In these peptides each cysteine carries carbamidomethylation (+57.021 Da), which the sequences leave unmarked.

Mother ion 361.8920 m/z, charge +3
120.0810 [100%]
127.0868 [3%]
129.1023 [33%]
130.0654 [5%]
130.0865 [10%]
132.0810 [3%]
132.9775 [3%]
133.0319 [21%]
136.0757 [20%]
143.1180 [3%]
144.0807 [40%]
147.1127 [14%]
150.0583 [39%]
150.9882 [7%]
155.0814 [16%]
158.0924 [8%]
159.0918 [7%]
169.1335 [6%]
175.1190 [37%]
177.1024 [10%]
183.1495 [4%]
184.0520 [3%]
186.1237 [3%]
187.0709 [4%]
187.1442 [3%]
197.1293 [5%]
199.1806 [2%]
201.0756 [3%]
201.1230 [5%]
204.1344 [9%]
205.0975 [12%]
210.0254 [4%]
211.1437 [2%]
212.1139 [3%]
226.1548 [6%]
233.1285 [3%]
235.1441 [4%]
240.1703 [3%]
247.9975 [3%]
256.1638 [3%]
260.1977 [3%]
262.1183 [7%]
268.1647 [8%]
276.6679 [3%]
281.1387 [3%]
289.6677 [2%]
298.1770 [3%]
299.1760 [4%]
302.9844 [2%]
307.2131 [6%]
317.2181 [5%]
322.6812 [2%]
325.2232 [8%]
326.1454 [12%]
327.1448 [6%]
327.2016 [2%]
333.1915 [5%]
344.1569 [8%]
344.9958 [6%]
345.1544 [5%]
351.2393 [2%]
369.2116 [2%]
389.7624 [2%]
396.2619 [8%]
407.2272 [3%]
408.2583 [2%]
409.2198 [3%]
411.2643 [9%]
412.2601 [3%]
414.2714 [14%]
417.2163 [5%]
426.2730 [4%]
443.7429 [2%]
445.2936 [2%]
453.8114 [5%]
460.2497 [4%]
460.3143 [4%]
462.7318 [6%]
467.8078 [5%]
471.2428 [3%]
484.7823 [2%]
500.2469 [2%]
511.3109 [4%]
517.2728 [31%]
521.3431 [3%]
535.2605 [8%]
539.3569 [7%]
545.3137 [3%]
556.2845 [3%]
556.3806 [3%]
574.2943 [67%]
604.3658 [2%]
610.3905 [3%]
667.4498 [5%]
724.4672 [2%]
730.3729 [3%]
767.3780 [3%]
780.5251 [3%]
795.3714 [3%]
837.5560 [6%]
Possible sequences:
#1 KPVTLKPGIM 0.90
Elemental formula: C50H90N12O12S
Theoretical neutral mass: 1082.6522 Da
Explained intensity: 12%
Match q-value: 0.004
Neutral mass: 1082.654 Da
Residues whose order the peaks leave open: K1-P2, P7-G8
Fragment matches: 150.0583: y1, 417.2163: y4, 545.3137: y5, 226.1548: b2, 325.2232: b3, 426.2730: b4, 539.3569: b5, 667.4498: b6, 411.2643: b8^2, 467.8078: b9^2, 307.2131: b3-18, 408.2583: b4-18, 521.3431: b5-18

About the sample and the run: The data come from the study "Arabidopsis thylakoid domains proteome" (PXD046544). Source species: Arabidopsis thaliana. Thylakoids from rosettes solubilised with digitonin, fractions pelleted by differential centrifugation; short SDS-PAGE, in-gel trypsin digestion; C18 nanoLC 60 min gradient, Q Exactive HF data-dependent MS/MS, iRT peptides spiked. Conditions of this sample: strain: Col-0; genotype: wild type; material: thylakoid stroma lamellae fraction. Peptides were produced with trypsin as the protease. Fragmentation by HCD.